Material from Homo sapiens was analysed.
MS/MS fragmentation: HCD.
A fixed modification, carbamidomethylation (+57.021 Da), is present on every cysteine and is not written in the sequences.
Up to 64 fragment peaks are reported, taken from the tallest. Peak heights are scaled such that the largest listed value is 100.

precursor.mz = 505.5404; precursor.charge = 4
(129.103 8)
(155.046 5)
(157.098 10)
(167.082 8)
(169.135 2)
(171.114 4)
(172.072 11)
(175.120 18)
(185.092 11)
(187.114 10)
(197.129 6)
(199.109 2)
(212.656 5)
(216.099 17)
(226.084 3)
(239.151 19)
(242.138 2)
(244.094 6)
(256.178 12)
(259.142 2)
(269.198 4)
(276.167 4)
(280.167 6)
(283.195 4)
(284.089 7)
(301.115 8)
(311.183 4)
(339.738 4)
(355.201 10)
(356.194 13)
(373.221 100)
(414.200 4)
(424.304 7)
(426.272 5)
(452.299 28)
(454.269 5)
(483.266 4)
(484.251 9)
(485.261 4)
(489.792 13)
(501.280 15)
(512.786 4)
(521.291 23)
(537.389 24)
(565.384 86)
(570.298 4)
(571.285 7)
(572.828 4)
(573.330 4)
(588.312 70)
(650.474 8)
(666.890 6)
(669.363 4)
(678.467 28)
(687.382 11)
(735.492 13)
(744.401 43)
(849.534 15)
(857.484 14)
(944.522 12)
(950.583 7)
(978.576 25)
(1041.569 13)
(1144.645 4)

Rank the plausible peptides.
  VRPVLIGNEPSLGVSQPTR (99%)

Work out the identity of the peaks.
y1 +R 175.120; y2 +T 276.167; y3 +P 373.221; y3 2+ 187.114; y4 +Q 501.280; y5 +S 588.312; y6 +V 687.382; y7 +G 744.401; y8 +L 857.484; y9 +S 944.522; y10 +P 1041.569; y10 2+ 521.291; b2 +VR 256.178; b4 +PV 452.299; b5 +L 565.384; b5 2+ 283.195; b6 +I 678.467; b6 2+ 339.738; b7 +G 735.492; b8 +N 849.534; b9 +E 978.576; b9 2+ 489.792; b13 2+ 666.890; y2-NH3 259.142; y3-NH3 356.194; y4-H2O 483.266; y4-NH3 484.251; y4-H2O 2+ 242.138; y5-H2O 570.298; y5-NH3 571.285; b2-NH3 239.151; b11-H2O 1144.645; b11-H2O 2+ 572.828; a4 424.304; a5 537.389; a6 650.474; a9 950.583; int. GV-CO 129.103; int. GV 157.098; int. PS-H2O 167.082; int. PV-CO 169.135; int. IG 171.114; int. GN 172.072; int. PS 185.092; int. PV 197.129; int. PT 199.109; int. SQ 216.099; int. NE-H2O 226.084; int. NE 244.094; int. GNE 301.115; int. PSLG 355.201; int. IGNE 414.200; int. PSLGV 454.269; b11-H2O 2+ isotope 573.330

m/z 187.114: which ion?
m/z 187.114 is identified as y3 2+, representing the last 3 residues (PTR), charge 2+.